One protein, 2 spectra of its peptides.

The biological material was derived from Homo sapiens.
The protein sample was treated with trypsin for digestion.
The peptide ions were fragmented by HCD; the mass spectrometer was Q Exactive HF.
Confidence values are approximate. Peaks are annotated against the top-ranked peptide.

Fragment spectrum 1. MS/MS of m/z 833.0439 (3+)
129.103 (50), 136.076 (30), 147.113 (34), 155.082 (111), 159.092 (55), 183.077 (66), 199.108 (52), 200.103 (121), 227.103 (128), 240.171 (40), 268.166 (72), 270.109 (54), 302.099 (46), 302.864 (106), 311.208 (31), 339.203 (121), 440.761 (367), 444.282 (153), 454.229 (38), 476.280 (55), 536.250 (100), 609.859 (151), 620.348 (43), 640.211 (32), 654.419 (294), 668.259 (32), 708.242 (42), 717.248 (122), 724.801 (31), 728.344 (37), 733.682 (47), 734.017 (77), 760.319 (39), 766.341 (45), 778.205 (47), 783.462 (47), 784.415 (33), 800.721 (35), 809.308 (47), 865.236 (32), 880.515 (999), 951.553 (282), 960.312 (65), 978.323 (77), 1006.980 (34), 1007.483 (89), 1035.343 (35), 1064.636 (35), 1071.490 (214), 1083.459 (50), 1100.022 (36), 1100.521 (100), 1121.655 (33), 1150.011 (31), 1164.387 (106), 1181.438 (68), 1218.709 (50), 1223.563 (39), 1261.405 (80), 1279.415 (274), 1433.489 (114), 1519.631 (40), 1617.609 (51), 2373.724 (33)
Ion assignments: y1 +K (147.113), y4 +PTV (444.282), y6 +PL (654.419), y7 +E (783.462), y8 +P (880.515), y8^2 (440.761), y9 +A (951.553), y9^2 (476.280), y10 +L (1064.636), y11 +G (1121.655), y12 +P (1218.709), y12^2 (609.859), b6 (778.205), b7 +S (865.236), b8 +L (978.323), b9 +G (1035.343), b10 +E (1164.387), b11 +D (1279.415), b11^2 (640.211), b13 +PG (1433.489), b13^2 (717.248), b15 +LA (1617.609), b15^2 (809.308), y1-18 (129.103), b8-18 (960.312), b11-98 (1181.438), b11-18 (1261.405), b13-98^2 (668.259), b13-18^2 (708.242), b14-98^2 (724.801), b15-98 (1519.631), b15-98^2 (760.319), int. PG (155.082), int. PT (199.108), int. PE (227.103), int. PGL (268.166), int. DPG (270.109), int. GED (302.099), int. PGLA (339.203)
Possible peptides:
1) KGS[Phospho]S[Phospho]EESLGEDPGLAPEPLPTVK (98%)

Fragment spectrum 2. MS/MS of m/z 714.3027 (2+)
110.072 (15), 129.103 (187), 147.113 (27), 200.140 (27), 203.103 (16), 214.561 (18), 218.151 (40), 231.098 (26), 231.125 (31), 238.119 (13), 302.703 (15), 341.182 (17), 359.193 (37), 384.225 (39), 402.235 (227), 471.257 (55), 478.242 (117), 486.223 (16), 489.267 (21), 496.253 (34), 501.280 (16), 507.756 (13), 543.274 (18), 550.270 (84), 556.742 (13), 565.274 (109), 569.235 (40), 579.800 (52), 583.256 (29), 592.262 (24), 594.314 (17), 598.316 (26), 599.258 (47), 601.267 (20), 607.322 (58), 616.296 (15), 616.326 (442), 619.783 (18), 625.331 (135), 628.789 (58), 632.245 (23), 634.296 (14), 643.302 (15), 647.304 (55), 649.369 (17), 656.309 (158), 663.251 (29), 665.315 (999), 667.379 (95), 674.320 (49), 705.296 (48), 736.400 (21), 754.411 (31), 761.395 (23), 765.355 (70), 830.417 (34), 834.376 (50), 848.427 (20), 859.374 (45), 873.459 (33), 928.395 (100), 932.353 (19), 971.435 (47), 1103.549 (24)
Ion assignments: y1 +K (147.113), y2 +A (218.151), y4 +PS (402.235), y5 +S[Phospho] (569.235), y7 +PV (765.355), y8 +S[Phospho] (932.353), y10^2 +KH (599.258), b2 +TE (231.098), b3 +K (359.193), b4 +H (496.253), b5 +S[Phospho] (663.251), b7 +PV (859.374), y1-18 (129.103), y2-18 (200.140), y4-18 (384.225), y5-98 (471.257), y7-98 (667.379), y8-98 (834.376), y9-98 (971.435), y9-98^2 (486.223), y10-98^2 (550.270), b3-18 (341.182), b4-18 (478.242), b5-98 (565.274), b7-98 (761.395), b8-98 (928.395), b10-98^2 (556.742), b11-98^2 (592.262), b11-18^2 (632.245), a2 (203.103), parent-98^2 (665.315), parent-18^2 (705.296), imm(H) (110.072)
Possible peptides:
1) TEKHS[Phospho]PVS[Phospho]PSAK (95%)

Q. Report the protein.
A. Ankyrin-2 (ANK2, Q01484).